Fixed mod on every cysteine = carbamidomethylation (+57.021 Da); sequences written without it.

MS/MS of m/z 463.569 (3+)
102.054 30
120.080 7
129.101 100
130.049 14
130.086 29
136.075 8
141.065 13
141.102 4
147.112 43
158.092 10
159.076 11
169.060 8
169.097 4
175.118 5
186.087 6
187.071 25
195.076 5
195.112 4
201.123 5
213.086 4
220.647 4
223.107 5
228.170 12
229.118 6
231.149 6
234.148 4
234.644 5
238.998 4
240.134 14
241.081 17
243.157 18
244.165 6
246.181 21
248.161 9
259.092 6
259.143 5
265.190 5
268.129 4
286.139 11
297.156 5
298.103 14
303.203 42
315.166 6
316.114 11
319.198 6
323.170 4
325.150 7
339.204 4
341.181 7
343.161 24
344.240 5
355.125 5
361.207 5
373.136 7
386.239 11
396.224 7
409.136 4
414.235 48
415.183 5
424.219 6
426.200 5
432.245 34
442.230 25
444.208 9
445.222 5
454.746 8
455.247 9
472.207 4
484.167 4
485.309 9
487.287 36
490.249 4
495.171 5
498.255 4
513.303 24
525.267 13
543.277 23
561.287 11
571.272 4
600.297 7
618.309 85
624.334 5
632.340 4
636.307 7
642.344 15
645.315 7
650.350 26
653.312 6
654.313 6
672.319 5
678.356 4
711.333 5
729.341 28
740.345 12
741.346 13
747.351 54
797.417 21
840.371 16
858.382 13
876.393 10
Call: VKGEVEEGEEGVK, 0.99
Molecular formula: C58H97N15O24
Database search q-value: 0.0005
From protein: Adenine nucleotide transporter bt1 (KIW84_051024, A0A9D4WKY1)
Position in protein: 83-95
Peak identities: 147.112 is y1, 246.181 is y2, 303.203 is y3, 432.245 is y4, 561.287 is y5, 618.309 is y6, 747.351 is y7, 876.393 is y8, 645.315 is y12^2, 228.170 is b2, 414.235 is b4, 513.303 is b5, 642.344 is b6, 129.101 is y1-H2O, 130.086 is y1-NH3, 543.277 is y5-H2O, 600.297 is y6-H2O, 729.341 is y7-H2O, 858.382 is y8-H2O, 636.307 is y12-H2O^2, 396.224 is b4-H2O, 624.334 is b6-H2O, 386.239 is a4, 485.309 is a5, 268.129 is internal-GEV-H2O, 286.139 is internal-GEV, 297.156 is internal-KGE-H2O, 298.103 is internal-EEG-H2O, 315.166 is internal-KGE, 316.114 is internal-EEG, 373.136 is internal-GEEG, 415.183 is internal-GEVE, 102.054 is Imm-E
Probably co-isolated: KFYPAATK/2 at m/z 463.26, with 248.161 is y2, 319.198 is y3, 487.287 is y5, 650.350 is y6, 678.356 is b6, 797.417 is y7

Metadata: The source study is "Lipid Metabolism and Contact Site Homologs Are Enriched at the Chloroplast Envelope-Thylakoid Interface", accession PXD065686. Species: Lathyrus oleraceus. The protease used was trypsin. Spectra from Orbitrap Eclipse.